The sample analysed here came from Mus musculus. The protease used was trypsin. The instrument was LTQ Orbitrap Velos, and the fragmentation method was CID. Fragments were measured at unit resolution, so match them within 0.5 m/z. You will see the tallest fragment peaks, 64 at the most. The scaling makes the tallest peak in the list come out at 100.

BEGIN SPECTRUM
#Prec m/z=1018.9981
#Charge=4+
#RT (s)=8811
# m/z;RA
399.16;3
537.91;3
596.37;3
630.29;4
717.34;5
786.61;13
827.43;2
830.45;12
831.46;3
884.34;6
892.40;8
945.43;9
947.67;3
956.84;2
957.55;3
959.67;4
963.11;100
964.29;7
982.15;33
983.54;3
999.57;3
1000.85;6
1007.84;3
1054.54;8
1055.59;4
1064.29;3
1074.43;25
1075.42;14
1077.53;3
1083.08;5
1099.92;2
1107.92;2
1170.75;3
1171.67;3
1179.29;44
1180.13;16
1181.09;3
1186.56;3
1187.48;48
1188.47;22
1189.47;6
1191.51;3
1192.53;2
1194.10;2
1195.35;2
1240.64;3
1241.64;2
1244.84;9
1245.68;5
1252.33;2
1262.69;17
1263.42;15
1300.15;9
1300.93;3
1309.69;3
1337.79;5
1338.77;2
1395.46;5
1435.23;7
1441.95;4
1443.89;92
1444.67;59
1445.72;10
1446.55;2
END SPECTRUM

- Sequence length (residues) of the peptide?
  Length: 34 residues.

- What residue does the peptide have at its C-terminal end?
  That is arginine (R).

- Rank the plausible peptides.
  1. [TMT6plex]-GIDDSLDEIPDGEMPQVDHLVFMVHGIGPVC[Nethylmaleimide]DLR (very strong)

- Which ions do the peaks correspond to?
  y25^3	963.11
y25^2	1443.89
b9	1187.48
y20^2	1179.29
b8	1074.43
b9 13C	1188.47
b32^3	1262.69
b8 13C	1075.42
y20^3	786.61
b6	830.45
y22-H2O^2 or b33^3	1300.15
b7	945.43
y21^2	1244.84
y23^3	892.40
y9	1054.54
y7	884.34
b5	717.34
y23^2	1337.79
b4	630.29
y9 13C	1055.59
y10^2	596.37
b6 13C	831.46
y10	1191.51
y6	827.43
y10 13C	1192.53

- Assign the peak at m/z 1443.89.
  Ion y25^2 is the peak at m/z 1443.89: the last 25 residues (PDGEMPQVDHLVFMVHGIGPVCDLR), charge 2+.